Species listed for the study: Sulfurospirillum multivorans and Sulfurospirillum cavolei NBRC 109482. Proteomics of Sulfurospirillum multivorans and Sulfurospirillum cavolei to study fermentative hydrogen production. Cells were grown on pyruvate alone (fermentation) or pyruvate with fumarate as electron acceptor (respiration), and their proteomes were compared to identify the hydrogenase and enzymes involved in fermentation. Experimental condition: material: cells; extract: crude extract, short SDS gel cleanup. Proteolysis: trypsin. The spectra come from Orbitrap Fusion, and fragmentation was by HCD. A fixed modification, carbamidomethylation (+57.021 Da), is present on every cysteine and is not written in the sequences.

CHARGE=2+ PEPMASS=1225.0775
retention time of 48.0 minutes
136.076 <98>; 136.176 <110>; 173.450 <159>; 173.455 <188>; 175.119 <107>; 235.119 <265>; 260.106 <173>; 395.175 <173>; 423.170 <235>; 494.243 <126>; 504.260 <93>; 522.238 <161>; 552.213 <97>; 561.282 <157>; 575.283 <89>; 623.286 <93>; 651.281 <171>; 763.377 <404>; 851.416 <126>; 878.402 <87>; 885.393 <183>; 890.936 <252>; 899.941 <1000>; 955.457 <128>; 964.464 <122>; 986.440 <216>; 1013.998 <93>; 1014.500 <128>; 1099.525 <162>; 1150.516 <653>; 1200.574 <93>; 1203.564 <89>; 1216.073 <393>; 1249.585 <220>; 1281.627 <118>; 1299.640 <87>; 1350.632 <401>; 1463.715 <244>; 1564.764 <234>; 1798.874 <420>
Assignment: AGMYVEPHTLTVGSQDTTGPMTR [confident, 99%]
Mods: none
Chemical formula: C103H165N29O36S2
Share of listed intensity explained: 91%
Bonds covered: 15 of 22
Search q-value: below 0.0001
From protein: Aconitate hydratase B (acnB, A0AA86AM91)
Position in protein: 391-413
Protein's organism: Sulfurospirillum multivorans
Stretches of unproven order: A1-M3, G13-Q15, P20-T22
Annotation: immonium Y (136.076), y1 (175.119), internal PH (235.119), b3 (260.106), a4 (395.175), b4 (423.170), a5 (494.243), y4 (504.260), b5 (522.238), y5 (561.282), a6 (623.286), b6 (651.281), y7 (763.377), y16^2 (851.416), y8 (878.402), b8 (885.393), y17-H2O^2 (890.936), y17^2 (899.941), y18-H2O^2 (955.457), y18^2 (964.464), b9 (986.440), y19^2 (1013.998), y19^2 M+1 (1014.500), b10 (1099.525), y11 (1150.516), b11 (1200.574), precursor-H2O^2 (1216.073), y12 (1249.585), b12-H2O (1281.627), b12 (1299.640), y13 (1350.632), y14 (1463.715), y15 (1564.764), y17 (1798.874)